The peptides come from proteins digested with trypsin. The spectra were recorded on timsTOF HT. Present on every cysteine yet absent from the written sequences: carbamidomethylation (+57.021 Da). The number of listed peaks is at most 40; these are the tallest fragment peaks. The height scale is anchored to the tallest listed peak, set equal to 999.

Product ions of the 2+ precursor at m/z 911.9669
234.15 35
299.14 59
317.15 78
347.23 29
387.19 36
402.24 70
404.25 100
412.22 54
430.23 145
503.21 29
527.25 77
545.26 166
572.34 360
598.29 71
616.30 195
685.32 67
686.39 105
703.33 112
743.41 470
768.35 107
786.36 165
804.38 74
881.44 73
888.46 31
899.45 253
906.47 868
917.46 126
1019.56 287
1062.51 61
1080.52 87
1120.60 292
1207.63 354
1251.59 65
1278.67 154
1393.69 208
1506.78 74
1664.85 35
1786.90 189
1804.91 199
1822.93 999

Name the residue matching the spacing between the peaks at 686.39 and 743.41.
The gap comes to 57.02. The residue that fits is glycine (G), residue mass 57.02.

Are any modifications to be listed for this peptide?
None to report.

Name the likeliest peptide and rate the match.
ASSALDASTIYGNPAGLSK
Reliability: 99%
Runners-up: none close

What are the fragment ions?
234.15 = y2, 299.14 = b4-18, 317.15 = b4, 347.23 = y3, 387.19 = int. SALD, 402.24 = a5, 404.25 = y4, 412.22 = b5-18, 430.23 = b5, 527.25 = b6-18, 545.26 = b6, 572.34 = y6, 598.29 = b7-18, 616.30 = b7, 685.32 = b8-18, 686.39 = y7, 703.33 = b8, 743.41 = y8, 786.36 = b9-18, 804.38 = b9, 888.46 = y9-18, 899.45 = b10-18, 906.47 = y9, 917.46 = b10, 1019.56 = y10, 1062.51 = b11-18, 1080.52 = b11, 1120.60 = y11, 1207.63 = y12, 1251.59 = b13, 1278.67 = y13, 1393.69 = y14, 1506.78 = y15, 1664.85 = y17, 1822.93 = precursor

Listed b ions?
b4, b5, b6, b7, b8, b9, b10, b11 and b13.

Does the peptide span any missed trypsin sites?
Zero.

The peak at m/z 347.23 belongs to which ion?
The peak at m/z 347.23 is the ion y3, which here means the last 3 residues (LSK), charge 1+.